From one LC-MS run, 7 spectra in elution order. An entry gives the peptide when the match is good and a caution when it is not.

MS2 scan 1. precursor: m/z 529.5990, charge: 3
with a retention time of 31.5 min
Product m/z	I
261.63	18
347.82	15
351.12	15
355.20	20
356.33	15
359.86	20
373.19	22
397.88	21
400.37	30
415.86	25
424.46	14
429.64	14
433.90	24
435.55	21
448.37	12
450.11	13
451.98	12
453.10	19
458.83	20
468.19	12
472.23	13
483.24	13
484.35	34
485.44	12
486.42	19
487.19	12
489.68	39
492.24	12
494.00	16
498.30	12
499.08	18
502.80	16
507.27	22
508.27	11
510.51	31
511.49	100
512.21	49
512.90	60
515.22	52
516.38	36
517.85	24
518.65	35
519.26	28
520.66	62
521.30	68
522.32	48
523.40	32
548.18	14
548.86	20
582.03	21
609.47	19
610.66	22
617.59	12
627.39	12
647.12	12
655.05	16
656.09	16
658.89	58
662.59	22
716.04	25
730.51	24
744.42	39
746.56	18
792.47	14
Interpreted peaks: 609.47 = y5 | 433.90 = y7 2+ +AW | 716.04 = y12 2+ | 744.42 = y13 2+ +G | 792.47 = b8 | 489.68 = b9 2+ +W | 582.03 = b11 2+ +SP | 351.12 = b4-H2O
Candidate: VGDPTHNAWSPIHR
Assignment confidence: likely, 65%
Precursor neutral mass: 1585.775 Da

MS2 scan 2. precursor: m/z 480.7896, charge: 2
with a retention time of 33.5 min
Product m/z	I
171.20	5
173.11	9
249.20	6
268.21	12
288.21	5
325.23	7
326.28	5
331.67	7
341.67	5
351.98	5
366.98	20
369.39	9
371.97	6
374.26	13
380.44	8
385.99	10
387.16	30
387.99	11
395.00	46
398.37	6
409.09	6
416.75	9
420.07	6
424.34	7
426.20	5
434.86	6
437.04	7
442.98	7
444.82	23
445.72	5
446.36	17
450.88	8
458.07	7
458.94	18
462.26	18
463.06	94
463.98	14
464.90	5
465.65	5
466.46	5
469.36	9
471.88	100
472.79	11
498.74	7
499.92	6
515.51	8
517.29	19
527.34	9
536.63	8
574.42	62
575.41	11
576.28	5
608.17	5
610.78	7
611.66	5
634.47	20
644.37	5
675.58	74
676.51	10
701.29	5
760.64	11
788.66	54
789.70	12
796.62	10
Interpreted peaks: 446.36 = y4 | 517.29 = y5 +A | 574.42 = y6 +G | 675.58 = y7 +T | 788.66 = y8 +I | 395.00 = y8 2+ | 173.11 = b2 +AT | 387.16 = b4 +IT | 515.51 = b6 +GA | 268.21 = b3-H2O | 369.39 = b4-H2O | 426.20 = b5-H2O | 796.62 = b9-H2O | 471.88 = precursor-H2O 2+ | 387.99 = b4 13C | 575.41 = y6 13C | 676.51 = y7 13C | 789.70 = y8 13C
Candidate: ATITGALSVK
Assignment confidence: very likely, 90%
PTMs: none; Calculated monoisotopic mass: 959.5651 Da; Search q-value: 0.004; Precursor neutral mass: 959.565 Da

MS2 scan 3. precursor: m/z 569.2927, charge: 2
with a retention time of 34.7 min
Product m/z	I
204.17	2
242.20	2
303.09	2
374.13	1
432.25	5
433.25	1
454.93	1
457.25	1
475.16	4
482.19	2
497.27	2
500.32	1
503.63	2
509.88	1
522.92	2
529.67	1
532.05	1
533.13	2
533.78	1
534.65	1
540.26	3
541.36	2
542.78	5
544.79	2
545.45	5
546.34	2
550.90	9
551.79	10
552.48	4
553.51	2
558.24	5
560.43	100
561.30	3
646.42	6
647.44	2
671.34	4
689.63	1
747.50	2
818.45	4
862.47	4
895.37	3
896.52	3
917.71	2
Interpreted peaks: 204.17 = y2 +GK | 303.09 = y3 +V | 432.25 = y4 +E | 545.45 = y5 +L | 646.42 = y6 +T | 747.50 = y7 +T | 862.47 = y8 +D | 475.16 = b4-NH3 | 818.45 = b7-NH3 | 560.43 = precursor-H2O 2+ | 433.25 = y4 13C | 546.34 = y5 13C | 647.44 = y6 13C
Candidate: QFDTTLEVGK
Assignment confidence: near certain, 99%
PTMs: none; Calculated monoisotopic mass: 1136.5714 Da; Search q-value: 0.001; Precursor neutral mass: 1136.571 Da

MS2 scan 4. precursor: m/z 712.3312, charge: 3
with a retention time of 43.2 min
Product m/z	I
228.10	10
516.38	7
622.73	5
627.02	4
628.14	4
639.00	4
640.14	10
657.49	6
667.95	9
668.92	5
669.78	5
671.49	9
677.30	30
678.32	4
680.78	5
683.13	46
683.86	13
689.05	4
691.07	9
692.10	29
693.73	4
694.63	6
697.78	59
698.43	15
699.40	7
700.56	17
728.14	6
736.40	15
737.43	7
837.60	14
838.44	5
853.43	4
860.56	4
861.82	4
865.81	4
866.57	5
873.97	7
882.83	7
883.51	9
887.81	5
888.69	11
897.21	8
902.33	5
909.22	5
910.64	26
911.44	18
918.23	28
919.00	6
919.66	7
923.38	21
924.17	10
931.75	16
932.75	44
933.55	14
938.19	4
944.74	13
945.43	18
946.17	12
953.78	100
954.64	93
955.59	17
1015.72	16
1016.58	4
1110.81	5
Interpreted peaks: nothing assigned
Candidate: no reliable match
Precursor neutral mass: 2133.972 Da

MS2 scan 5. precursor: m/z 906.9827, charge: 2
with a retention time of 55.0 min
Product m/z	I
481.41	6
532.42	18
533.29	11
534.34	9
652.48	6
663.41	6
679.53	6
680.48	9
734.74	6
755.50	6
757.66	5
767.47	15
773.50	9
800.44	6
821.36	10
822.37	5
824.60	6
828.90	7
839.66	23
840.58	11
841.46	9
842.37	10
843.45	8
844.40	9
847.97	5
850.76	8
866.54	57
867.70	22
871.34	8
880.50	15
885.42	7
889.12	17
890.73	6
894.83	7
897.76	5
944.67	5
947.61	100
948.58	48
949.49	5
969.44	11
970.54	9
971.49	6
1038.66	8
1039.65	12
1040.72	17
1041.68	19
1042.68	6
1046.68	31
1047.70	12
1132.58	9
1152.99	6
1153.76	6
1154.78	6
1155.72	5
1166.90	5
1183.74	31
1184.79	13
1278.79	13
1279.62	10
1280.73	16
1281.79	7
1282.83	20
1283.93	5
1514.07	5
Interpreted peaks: 1040.72 = y9 | 842.37 = y15 2+ | 773.50 = b7 | 755.50 = b7-H2O | 1038.66 = b10-H2O
Candidate: EWGTSVLGLLPAEERR
Assignment confidence: toss-up, 55%
Precursor neutral mass: 1811.951 Da

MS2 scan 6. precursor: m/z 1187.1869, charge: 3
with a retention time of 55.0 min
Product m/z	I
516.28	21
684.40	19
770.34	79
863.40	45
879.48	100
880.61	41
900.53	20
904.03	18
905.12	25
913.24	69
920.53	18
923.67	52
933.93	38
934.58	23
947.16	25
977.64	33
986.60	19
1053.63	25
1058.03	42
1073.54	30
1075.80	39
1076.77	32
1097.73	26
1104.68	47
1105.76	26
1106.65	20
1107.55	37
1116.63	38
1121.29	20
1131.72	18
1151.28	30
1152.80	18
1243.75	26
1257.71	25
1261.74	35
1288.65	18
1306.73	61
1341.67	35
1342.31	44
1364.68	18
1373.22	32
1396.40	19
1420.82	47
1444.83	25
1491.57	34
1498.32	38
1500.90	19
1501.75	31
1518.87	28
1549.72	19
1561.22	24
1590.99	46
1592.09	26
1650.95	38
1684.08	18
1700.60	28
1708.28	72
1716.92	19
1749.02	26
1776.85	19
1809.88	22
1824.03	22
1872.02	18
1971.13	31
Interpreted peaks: 770.34 = y6 | 1104.68 = y9 +GNY | 1306.73 = y11 +DS | 1971.13 = y17 | 879.48 = b7 | 1261.74 = b10 +PVW | 1518.87 = b13 +AGE | 1824.03 = b16 +AYA | 1288.65 = y11-H2O | 1500.90 = b13-H2O | 1501.75 = b13-NH3 | 947.16 = b17-H2O 2+ | 880.61 = b7 13C | 1105.76 = y9 13C
Candidate: FMDRDDVPVWAGEAYASTEIDSGNYSC(+57.02)TFQK
Assignment confidence: very likely, 90%
PTMs: carbamidomethylation on C27; Calculated monoisotopic mass: 3558.5344 Da; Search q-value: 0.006; Precursor neutral mass: 3558.539 Da

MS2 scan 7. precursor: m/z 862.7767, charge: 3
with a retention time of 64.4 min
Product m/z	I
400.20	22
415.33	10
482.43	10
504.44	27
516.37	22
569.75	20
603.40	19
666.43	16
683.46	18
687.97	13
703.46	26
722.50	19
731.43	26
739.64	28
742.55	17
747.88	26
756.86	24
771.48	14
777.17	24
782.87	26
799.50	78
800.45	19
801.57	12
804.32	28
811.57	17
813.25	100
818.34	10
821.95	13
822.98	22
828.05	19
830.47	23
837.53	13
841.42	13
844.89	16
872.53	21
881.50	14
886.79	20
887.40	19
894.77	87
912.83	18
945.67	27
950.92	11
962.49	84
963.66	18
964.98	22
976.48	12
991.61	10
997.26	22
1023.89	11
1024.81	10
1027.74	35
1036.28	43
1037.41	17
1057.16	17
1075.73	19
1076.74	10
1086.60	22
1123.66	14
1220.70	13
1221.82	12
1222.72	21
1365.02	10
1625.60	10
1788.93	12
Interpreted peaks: 415.33 = y4 | 516.37 = y5 +T | 799.50 = y8 +PSV | 962.49 = y9 +Y | 1075.73 = y10 +L | 1222.72 = y11 +F | 782.87 = y14 2+ +VNQ | 756.86 = b12 2+ | 813.25 = b13 2+ +L | 894.77 = b14 2+ +Y | 1036.28 = b17 2+ +PSV | 1086.60 = b18 2+ +T | 1220.70 = b21 2+ +PNG | 800.45 = y8 13C | 963.66 = y9 13C | 1076.74 = y10 13C
Candidate: RYFAADWLVNQFLYPSVTPNGK
Assignment confidence: very likely, 90%
PTMs: none; Calculated monoisotopic mass: 2585.3067 Da; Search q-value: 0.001; Precursor neutral mass: 2585.308 Da

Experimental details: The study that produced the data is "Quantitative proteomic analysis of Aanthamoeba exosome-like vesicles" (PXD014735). Origin (species): Acanthamoeba castellanii. EVs isolated from cell-free PYG culture medium by centrifugation and exosome isolation reagent; 10 µg protein reduced, alkylated, trypsin digested in solution, desalted; nanoLC-LTQ-Orbitrap, CID, label-free. Recorded for this sample: strain: ATCC 30010; material: extracellular vesicles from culture supernatant; medium: PYG medium (proteose peptone yeast extract glucose); extract: exosome-like vesicle protein, trypsin digest, desalted. Proteins were subjected to digestion with trypsin. Spectra were acquired by CID fragmentation; the instrument was LTQ Orbitrap. Low-resolution MS/MS; allow 0.5 m/z on fragment masses.